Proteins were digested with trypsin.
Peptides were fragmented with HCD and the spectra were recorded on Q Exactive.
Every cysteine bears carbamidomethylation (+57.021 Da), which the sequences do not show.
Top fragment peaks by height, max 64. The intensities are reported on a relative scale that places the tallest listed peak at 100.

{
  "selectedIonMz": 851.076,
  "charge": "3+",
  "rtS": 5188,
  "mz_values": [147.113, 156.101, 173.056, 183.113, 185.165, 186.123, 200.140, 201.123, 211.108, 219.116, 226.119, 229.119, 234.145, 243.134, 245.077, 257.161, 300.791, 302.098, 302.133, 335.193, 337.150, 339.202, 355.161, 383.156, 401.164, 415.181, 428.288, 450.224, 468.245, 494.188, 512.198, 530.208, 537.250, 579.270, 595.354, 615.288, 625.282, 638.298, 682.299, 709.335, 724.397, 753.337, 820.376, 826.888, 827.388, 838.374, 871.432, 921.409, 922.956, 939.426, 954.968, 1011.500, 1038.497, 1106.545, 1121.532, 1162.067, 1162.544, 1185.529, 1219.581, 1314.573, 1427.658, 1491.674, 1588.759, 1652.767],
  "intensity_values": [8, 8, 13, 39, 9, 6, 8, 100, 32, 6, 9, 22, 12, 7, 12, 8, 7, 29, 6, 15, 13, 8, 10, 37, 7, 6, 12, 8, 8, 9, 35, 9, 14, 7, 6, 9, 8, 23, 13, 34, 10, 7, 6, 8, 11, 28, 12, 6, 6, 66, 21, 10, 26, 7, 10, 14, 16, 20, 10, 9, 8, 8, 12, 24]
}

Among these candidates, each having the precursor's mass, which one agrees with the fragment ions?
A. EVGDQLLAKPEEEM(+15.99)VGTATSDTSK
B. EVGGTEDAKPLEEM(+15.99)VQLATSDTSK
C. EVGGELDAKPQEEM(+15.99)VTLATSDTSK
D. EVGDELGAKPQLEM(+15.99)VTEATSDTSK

D

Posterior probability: 0.99
Identified fragments: {"a2": 201.12, "y9": 939.43, "b4-H2O": 383.16, "b5-H2O": 512.20, "y7": 709.34, "b2-H2O": 211.11, "internal GDE": 302.10, "y8": 838.37, "y10": 1038.50, "y15": 1652.77, "y6": 638.30, "b2": 229.12, "y18^2+": 954.97, "y11": 1185.53, "y3": 335.19, "y22^2+": 1162.07, "y5": 537.25, "internal GD": 173.06, "b7-H2O": 682.30, "y2": 234.15, "internal DE": 245.08, "y15^2+ isotope": 827.39, "y19^2+": 1011.50, "y11-CH4SO": 1121.53, "internal PQ": 226.12, "b5": 530.21, "y12": 1314.57, "internal PQL": 339.20, "y4": 450.22, "y1": 147.11, "internal PQLE": 468.25, "y15^2+": 826.89, "b6-H2O": 625.28, "internal AK": 200.14, "internal GAK": 257.16, "y13": 1427.66, "b4": 401.16, "internal EL": 243.13, "b8-H2O": 753.34, "b11-H2O": 1106.55, "y8-H2O": 820.38, "y9-H2O": 921.41, "internal GDEL": 415.18, "internal TEA": 302.13}